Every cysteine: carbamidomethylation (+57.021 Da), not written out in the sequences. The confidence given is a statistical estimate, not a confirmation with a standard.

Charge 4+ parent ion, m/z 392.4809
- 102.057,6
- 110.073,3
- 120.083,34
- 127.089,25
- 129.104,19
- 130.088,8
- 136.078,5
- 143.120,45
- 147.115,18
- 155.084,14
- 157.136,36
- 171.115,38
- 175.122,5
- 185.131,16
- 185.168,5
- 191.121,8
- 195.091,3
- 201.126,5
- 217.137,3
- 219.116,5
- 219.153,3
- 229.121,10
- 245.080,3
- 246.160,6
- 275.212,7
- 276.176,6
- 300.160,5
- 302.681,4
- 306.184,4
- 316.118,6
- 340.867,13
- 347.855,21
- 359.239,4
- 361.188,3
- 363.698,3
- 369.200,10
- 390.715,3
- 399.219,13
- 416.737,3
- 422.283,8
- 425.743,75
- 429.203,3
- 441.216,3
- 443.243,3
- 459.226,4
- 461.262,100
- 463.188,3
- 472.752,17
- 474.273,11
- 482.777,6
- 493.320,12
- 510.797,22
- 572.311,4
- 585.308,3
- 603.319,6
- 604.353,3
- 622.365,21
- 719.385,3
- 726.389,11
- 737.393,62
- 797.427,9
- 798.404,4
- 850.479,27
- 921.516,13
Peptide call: LGHTIIKPFQADAR
Estimated probability: 85%
Other candidates: none of these - 15%
PTMs: none
Monoisotopic mass: 1565.8678 Da
Mass error: +17.0 ppm
Matched intensity: 16%
Measured neutral mass: 1565.894 Da
Stretches of unproven order: L1-G2, H3-A11
Peak annotations:
175.122 → y1
246.160 → y2
361.188 → y3
171.115 → b2
143.120 → a2
110.073 → Imm-H
120.083 → Imm-F

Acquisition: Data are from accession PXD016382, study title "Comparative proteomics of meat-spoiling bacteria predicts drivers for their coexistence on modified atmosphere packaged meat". Cells lysed in 8 M urea by bead beating, reduced (DTT), alkylated (chloroacetamide), trypsin digested, desalted; nanoLC C18 50 min gradient on Q Exactive HF-X, DDA, HCD, positive mode, label-free quantification. Sample conditions: material: bacterial cells; medium: meat simulation medium; time: exponential growth phase. Cleavage enzyme: trypsin. How were the spectra acquired? On Q Exactive HF-X, using HCD.